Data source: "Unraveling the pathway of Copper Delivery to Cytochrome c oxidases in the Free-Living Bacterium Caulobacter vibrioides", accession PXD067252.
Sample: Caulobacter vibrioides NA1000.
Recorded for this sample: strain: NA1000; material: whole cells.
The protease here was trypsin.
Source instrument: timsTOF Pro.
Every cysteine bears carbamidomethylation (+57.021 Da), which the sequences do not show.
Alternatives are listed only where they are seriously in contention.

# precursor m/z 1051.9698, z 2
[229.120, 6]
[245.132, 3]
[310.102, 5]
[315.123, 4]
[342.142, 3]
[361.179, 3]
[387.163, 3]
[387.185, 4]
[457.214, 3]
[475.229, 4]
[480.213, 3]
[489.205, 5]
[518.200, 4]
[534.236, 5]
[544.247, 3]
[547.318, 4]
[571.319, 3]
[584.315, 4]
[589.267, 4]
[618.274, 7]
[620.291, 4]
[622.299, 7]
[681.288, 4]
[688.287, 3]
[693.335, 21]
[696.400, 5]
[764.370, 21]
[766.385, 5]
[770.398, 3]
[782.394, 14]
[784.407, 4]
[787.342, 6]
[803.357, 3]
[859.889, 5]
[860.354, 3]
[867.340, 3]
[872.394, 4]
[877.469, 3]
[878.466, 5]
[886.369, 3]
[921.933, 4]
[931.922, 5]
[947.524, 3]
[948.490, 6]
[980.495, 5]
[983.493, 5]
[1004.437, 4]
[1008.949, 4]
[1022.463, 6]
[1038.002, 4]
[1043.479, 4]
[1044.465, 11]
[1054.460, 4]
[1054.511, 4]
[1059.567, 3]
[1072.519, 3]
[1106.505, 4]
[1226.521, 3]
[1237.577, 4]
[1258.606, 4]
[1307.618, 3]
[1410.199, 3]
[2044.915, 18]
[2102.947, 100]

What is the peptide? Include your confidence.
QNSGFFDACQALAAFNGER (prob. 99%)

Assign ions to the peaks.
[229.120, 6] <unassigned>
[245.132, 3] <unassigned>
[310.102, 5] <unassigned>
[315.123, 4] <unassigned>
[342.142, 3] <unassigned>
[361.179, 3] <y3+>
[387.163, 3] <b4+>
[387.185, 4] <unassigned>
[457.214, 3] <y4-H2O+>
[475.229, 4] <y4+>
[480.213, 3] <unassigned>
[489.205, 5] <unassigned>
[518.200, 4] <unassigned>
[534.236, 5] <b5+>
[544.247, 3] <unassigned>
[547.318, 4] <unassigned>
[571.319, 3] <unassigned>
[584.315, 4] <unassigned>
[589.267, 4] <unassigned>
[618.274, 7] <unassigned>
[620.291, 4] <unassigned>
[622.299, 7] <y5+>
[681.288, 4] <b6+>
[688.287, 3] <unassigned>
[693.335, 21] <y6+>
[696.400, 5] <unassigned>
[764.370, 21] <y7+>
[766.385, 5] <unassigned>
[770.398, 3] <unassigned>
[782.394, 14] <unassigned>
[784.407, 4] <unassigned>
[787.342, 6] <unassigned>
[803.357, 3] <unassigned>
[859.889, 5] <unassigned>
[860.354, 3] <unassigned>
[867.340, 3] <unassigned>
[872.394, 4] <unassigned>
[877.469, 3] <y8+>
[878.466, 5] <unassigned>
[886.369, 3] <unassigned>
[921.933, 4] <y17-H2O++>
[931.922, 5] <unassigned>
[947.524, 3] <unassigned>
[948.490, 6] <y9+>
[980.495, 5] <unassigned>
[983.493, 5] <unassigned>
[1004.437, 4] <unassigned>
[1008.949, 4] <unassigned>
[1022.463, 6] <unassigned>
[1038.002, 4] <unassigned>
[1043.479, 4] <unassigned>
[1044.465, 11] <unassigned>
[1054.460, 4] <unassigned>
[1054.511, 4] <unassigned>
[1059.567, 3] <unassigned>
[1072.519, 3] <unassigned>
[1106.505, 4] <unassigned>
[1226.521, 3] <unassigned>
[1237.577, 4] <unassigned>
[1258.606, 4] <unassigned>
[1307.618, 3] <y12+>
[1410.199, 3] <unassigned>
[2044.915, 18] <unassigned>
[2102.947, 100] <parent+>

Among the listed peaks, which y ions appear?
y3, y4, y5, y6, y7, y8, y9 and y12.

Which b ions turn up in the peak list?
b4, b5 and b6.